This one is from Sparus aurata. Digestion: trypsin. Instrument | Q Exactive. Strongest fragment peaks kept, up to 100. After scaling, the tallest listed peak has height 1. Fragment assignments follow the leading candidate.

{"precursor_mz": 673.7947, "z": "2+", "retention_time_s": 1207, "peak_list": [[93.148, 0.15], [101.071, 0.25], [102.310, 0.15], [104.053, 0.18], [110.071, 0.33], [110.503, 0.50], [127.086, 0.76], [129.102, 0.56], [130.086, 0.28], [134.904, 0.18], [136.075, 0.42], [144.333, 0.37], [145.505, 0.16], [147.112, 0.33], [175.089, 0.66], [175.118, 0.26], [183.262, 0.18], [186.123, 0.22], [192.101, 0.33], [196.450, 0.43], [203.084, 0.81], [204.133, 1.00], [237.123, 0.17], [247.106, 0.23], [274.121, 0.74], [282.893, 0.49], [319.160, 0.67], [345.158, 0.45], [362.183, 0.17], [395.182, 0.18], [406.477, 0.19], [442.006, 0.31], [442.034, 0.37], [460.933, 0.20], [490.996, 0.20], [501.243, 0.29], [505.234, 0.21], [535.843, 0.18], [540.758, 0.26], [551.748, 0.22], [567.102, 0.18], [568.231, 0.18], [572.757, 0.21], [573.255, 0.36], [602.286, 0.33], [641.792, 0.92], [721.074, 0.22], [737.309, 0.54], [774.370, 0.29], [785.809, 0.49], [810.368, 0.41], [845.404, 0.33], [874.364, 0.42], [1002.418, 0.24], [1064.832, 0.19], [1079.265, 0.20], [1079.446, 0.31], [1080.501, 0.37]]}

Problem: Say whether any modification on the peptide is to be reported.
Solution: Yes. Modification(s): oxidation on M8.

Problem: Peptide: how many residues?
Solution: Peptide length = 13 residues.

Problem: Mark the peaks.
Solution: y1 +K at 147.112, y2 +G at 204.133, y3 +D at 319.160, y7 at 737.309, y8 +H at 874.364, y9 +Q at 1002.418, y11(2+) +AA at 572.757, b2 +AM at 203.084, b3 +A at 274.121, b4 +A at 345.158, y1-H2O at 129.102, y1-NH3 at 130.086, y2-H2O at 186.123, y8-CH4SO at 810.368, y11-CH4SO at 1080.501, y11-CH4SO(2+) at 540.758, b11-CH4SO at 1079.446, a2 at 175.089, parent-CH4SO(2+) at 641.792, imm Q at 101.071, imm M at 104.053, imm H at 110.071

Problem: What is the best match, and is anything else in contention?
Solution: AMAAQHGM[+15.9949]VDDGK
Confidence: firm
Next best: n/a
Further peaks fit a co-eluting peptide: INQM[+15.9949]ATAPDSQR [z=2] - y1 at 175.118, y4 at 505.234, y5 at 602.286, y7 at 774.370, y8 at 845.404